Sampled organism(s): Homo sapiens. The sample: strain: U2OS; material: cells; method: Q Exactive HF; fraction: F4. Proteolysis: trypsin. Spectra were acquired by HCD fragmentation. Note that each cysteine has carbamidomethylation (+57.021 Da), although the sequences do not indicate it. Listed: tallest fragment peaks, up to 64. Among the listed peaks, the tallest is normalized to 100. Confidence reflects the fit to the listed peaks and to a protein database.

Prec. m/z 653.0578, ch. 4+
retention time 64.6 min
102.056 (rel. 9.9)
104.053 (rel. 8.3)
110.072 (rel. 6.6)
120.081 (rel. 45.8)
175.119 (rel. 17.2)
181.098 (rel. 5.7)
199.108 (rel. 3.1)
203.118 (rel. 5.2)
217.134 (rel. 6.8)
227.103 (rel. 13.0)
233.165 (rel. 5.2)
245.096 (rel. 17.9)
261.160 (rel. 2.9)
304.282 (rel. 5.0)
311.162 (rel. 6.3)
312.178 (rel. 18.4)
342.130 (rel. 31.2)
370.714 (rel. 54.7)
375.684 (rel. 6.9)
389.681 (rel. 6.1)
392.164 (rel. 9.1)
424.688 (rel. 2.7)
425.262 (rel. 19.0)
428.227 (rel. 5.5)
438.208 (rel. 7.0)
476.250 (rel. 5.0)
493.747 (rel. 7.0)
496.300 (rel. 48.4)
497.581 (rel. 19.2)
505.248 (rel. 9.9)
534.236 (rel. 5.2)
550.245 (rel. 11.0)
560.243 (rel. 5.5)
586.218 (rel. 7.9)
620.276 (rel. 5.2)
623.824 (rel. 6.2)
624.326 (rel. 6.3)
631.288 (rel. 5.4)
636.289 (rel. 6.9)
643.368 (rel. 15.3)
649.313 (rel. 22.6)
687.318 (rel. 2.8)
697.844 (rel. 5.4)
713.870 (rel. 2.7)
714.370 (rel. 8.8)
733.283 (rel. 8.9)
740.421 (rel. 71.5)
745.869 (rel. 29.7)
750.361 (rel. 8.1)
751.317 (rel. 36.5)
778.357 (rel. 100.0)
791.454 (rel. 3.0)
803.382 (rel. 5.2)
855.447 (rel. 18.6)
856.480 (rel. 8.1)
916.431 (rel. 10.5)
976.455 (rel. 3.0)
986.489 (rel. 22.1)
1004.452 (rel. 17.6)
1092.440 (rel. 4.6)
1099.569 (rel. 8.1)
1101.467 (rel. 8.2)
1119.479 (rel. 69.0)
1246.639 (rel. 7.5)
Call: FMRDVEPEDPM(ox)FLMDPFAIHR - 99%
Modifications: oxidation on M11; Elemental formula: C117H173N29O33S3; Monoisotopic mass: 2608.1913 Da; Protein: Myeloid leukemia factor 2 (MLF2, Q15773); Location: 4-24; Measured neutral mass: 2608.202 Da; Order not shown by the fragments: F1-D4, P10-M11
Fragment assignments:
* 175.119 = y1+
* 312.178 = y2+
* 425.262 = y3+
* 496.300 = y4+
* 643.368 = y5+
* 740.421 = y6+
* 370.714 = y6++
* 855.447 = y7+
* 428.227 = y7++
* 986.489 = y8+
* 493.747 = y8++
* 1099.569 = y9+
* 1246.639 = y10+
* 623.824 = y10++
* 745.869 = y12++
* 497.581 = y12+++
* 803.382 = y13++
* 916.431 = y15++
* 550.245 = b4+
* 649.313 = b5+
* 778.357 = b6+
* 389.681 = b6++
* 438.208 = b7++
* 1004.452 = b8+
* 1119.479 = b9+
* 560.243 = b9++
* 713.870 = y12-CH4SO++
* 1101.467 = b9-H2O+
* 750.361 = a6+
* 976.455 = a8+
* 199.108 = internal EP-CO
* 227.103 = internal EP
* 233.165 = internal FL-CO
* 245.096 = internal PM(ox)
* 261.160 = internal FL
* 342.130 = internal PED
* 392.164 = internal PM(ox)F
* 505.248 = internal PM(ox)FL
* 586.218 = internal PEDPM(ox)
* 636.289 = internal PM(ox)FLM
* 733.283 = internal PEDPM(ox)F
* 751.317 = internal PM(ox)FLMD
* 102.056 = immonium E
* 104.053 = immonium M
* 110.072 = immonium H
* 120.081 = immonium F
* 624.326 = y10++ M+1